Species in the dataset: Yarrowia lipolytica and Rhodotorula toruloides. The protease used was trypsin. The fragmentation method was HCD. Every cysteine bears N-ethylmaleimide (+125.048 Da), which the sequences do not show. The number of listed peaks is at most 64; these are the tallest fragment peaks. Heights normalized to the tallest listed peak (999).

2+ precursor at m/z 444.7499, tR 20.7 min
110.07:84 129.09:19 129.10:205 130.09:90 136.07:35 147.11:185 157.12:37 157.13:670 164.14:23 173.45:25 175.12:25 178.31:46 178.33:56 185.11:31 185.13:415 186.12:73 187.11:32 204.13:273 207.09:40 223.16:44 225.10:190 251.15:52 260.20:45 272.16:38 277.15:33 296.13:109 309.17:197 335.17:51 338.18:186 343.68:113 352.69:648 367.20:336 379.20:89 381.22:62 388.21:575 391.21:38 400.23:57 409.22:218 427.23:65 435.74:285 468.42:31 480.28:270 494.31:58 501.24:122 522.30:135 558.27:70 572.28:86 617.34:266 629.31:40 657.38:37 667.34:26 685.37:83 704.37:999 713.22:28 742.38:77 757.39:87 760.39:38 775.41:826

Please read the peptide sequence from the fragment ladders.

Precursor at m/z 444.7499 and 2+, hence neutral mass 887.485 Da.

y-ion series, C-terminus onward, starting at 19.018 (water plus a proton):
y1 147.11: +128.09 = K
y2 204.13: +57.02 = G
y3 367.20: +163.07 = Y
y4 480.28: +113.08 = L/I
y5 617.34: +137.06 = H
y6 704.37: +87.03 = S
y7 775.41: +71.04 = A
What remains between the final y ion and the whole peptide (MH+)? 113.08 = L/I

b series (read from the N-terminus; start 1.007, a proton):
b2 185.13: +184.12 = a gap that fits A + L/I (order open)
b3 272.16: +87.03 = S
b4 409.22: +137.06 = H
b5 522.30: +113.08 = L/I
b6 685.37: +163.07 = Y
b7 742.38: +57.01 = G
Last b -> MH+ - H2O (whole peptide): 128.10 = K

For the matched peptide, LASHLYGK, the calculated mass is 887.487 Da. The ladders do not distinguish L from I.

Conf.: very strong, 99%
Interpreted peaks: y6 = 704.37, y7 = 775.41, a2 = 157.13, y6++ = 352.69, y7++ = 388.21, b2 = 185.13, y3 = 367.20, parent-H2O++ = 435.74, y2 = 204.13, y4 = 480.28, y5 = 617.34, b4 = 409.22, y1-H2O = 129.10, y5++ = 309.17, internal SH = 225.10, internal SHL = 338.18, y1 = 147.11, b5 = 522.30, internal SHLY = 501.24, y6-H2O++ = 343.68, internal ASH = 296.13, y1-NH3 = 130.09, y7-H2O++ = 379.20, y7-H2O = 757.39, H immonium = 110.07, b6 = 685.37, b7 = 742.38, y2-H2O = 186.12, a4 = 381.22, a5 = 494.31, internal HL = 251.15, internal HL-CO = 223.16, internal SH-H2O = 207.09, b4-H2O = 391.21, b3 = 272.16, Y immonium = 136.07, internal LY = 277.15, y2-NH3 = 187.11